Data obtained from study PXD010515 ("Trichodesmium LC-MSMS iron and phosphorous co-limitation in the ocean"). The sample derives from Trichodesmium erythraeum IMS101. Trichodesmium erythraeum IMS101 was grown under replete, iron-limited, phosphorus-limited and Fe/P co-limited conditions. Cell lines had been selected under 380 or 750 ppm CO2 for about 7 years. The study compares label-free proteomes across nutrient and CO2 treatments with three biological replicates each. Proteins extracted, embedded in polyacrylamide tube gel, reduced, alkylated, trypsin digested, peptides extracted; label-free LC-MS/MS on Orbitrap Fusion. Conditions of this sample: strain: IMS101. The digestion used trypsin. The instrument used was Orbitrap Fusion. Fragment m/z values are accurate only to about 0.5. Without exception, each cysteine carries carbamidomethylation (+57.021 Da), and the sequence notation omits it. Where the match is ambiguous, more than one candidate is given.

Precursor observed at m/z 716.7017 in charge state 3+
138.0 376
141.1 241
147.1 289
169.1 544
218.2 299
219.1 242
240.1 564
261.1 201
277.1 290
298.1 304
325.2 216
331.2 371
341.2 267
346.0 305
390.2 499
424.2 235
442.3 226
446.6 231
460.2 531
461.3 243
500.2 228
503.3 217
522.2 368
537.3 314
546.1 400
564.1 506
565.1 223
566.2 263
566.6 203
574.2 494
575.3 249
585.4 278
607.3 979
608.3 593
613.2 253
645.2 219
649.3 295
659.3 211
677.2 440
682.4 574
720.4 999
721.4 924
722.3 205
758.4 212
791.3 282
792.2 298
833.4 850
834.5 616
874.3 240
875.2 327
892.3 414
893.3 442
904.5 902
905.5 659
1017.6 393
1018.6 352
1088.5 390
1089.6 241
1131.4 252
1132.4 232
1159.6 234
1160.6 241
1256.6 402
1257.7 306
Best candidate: AM(+15.99)DDDINTPAALAILFELAK (prob. 0.99)
Chemical formula: C95H154N22O32S | Mass error: +0.6 ppm | Matched intensity: 48% | Cleavages seen: 15 of 19 | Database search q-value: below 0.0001 | Protein's organism: Trichodesmium erythraeum | Measured neutral mass: 2147.083 Da | Order taken from the database: A1-D5
Ions assigned:
138.0 376 ?
141.1 241 ?
147.1 289 y1
169.1 544 ?
218.2 299 y2
219.1 242 ?
240.1 564 ?
261.1 201 ?
277.1 290 ?
298.1 304 ?
325.2 216 ?
331.2 371 y3
341.2 267 ?
346.0 305 ?
390.2 499 ?
424.2 235 ?
442.3 226 y4-H2O
446.6 231 ?
460.2 531 y4
461.3 243 ?
500.2 228 ?
503.3 217 ?
522.2 368 ?
537.3 314 ?
546.1 400 b5-H2O
564.1 506 b5
565.1 223 b5 iso1
566.2 263 b11^2
566.6 203 ?
574.2 494 ?
575.3 249 ?
585.4 278 ?
607.3 979 y5
608.3 593 ?
613.2 253 ?
645.2 219 ?
649.3 295 a6 or b13-H2O^2
659.3 211 ?
677.2 440 b6
682.4 574 ?
720.4 999 y6
721.4 924 ?
722.3 205 ?
758.4 212 ?
791.3 282 b7
792.2 298 ?
833.4 850 y7
834.5 616 ?
874.3 240 b8-H2O
875.2 327 b8-NH3
892.3 414 b8
893.3 442 ?
904.5 902 y8
905.5 659 y8 iso1
1017.6 393 y9
1018.6 352 ?
1088.5 390 y10
1089.6 241 y10 iso1
1131.4 252 b11
1132.4 232 ?
1159.6 234 y11
1160.6 241 ?
1256.6 402 y12
1257.7 306 y12 iso1